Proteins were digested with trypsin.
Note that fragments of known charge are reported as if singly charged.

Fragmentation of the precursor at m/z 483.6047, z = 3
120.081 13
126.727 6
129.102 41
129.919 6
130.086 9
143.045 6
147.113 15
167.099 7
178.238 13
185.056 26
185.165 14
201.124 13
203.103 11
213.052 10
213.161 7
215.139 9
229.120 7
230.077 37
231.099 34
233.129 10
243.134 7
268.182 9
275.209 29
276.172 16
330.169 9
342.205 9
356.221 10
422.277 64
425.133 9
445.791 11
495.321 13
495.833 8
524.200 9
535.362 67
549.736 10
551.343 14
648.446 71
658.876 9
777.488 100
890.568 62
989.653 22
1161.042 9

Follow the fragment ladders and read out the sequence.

At charge 3+, a precursor m/z of 483.6047 gives a neutral mass of 1447.792 Da.

y series, C-terminal end first, starting from the mass of water plus a proton (19.018):
y1 147.113: +128.095 = K
y2 275.209: +128.096 = K
y3 422.277: +147.068 = F
y4 535.362: +113.085 = L/I
y5 648.446: +113.084 = L/I
y6 777.488: +129.042 = E
y7 890.568: +113.080 = L/I
y8 989.653: +99.085 = V
Going from the last y ion to the whole peptide (MH+): 459.15 = an open gap

Together the steps give (459.15 Da)VLELLFKK, with each open stretch written as its mass. L = Leu or Ile.

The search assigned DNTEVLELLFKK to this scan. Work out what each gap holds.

DNTE weighs 459.160, for the gap of 459.15.
The whole peptide comes to 1447.792 Da, against 1447.792 measured.

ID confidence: high
Peak labels: 777.488: y6, 648.446: y5, 535.362: y4, 422.277: y3, 890.568: y7, 129.102: y1-H2O, 230.077: b2, 231.099: TE internal, 275.209: y2, 989.653: y8, 276.172: FK internal, 147.113: y1, 185.165: VL-CO internal, 120.081: immonium F, 201.124: EV-CO internal, 495.321: y8²⁺, 445.791: y7²⁺, 203.103: TE-CO internal, 356.221: LEL internal, 213.052: b2-NH3, 268.182: y4²⁺, 215.139: LE-CO internal, 330.169: TEV internal, 658.876: y11-NH3²⁺, 130.086: y1-NH3, 342.205: EVL internal, 229.120: EV internal, 213.161: VL internal, 243.134: LE internal